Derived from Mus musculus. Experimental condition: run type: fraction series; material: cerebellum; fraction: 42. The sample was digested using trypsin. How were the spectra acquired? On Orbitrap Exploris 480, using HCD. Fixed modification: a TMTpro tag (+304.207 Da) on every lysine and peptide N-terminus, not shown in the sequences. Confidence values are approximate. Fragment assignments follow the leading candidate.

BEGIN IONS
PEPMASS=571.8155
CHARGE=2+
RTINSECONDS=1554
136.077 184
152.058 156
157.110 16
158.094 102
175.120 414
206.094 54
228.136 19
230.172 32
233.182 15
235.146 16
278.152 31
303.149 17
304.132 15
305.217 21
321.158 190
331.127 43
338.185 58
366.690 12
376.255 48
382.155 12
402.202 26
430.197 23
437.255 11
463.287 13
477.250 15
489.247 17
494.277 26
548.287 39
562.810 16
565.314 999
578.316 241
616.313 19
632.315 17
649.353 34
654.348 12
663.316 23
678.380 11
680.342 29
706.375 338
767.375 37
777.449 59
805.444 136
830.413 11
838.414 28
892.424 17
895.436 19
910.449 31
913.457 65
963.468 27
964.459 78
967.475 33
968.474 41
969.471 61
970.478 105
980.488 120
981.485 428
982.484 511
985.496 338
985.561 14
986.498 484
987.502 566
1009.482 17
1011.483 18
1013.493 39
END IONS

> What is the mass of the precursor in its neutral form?
The calculation (m/z − 1.00728) × 2 returns 1141.616 Da.

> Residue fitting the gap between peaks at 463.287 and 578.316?
The difference is 115.029, which corresponds to aspartate (D), residue mass 115.027.

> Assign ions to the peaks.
{"175.120": "y1", "338.185": "y2", "437.255": "y3", "494.277": "y4", "565.314": "y5", "680.342": "y6", "767.375": "y7", "376.255": "b1", "463.287": "b2", "578.316": "b3", "649.353": "b4", "706.375": "b5", "805.444": "b6", "157.110": "y1-H2O", "158.094": "y1-NH3", "321.158": "y2-NH3", "477.250": "y4-NH3", "548.287": "y5-NH3", "663.316": "y6-NH3", "678.380": "a5", "777.449": "a6", "562.810": "p-H2O++", "228.136": "int. AGV", "331.127": "int. SDAG", "136.077": "imm. Y", "305.217": "whole tag"}

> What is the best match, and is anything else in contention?
ASDAGVYR
Conf.: almost certain
Runners-up: n/a

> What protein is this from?
Versican core protein (Vcan, E9PYH0), residues 122 to 129.

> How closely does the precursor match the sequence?
Error in ppm: +9.8 (calculated m/z 571.8099).

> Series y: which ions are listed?
y1, y2, y3, y4, y5, y6 and y7.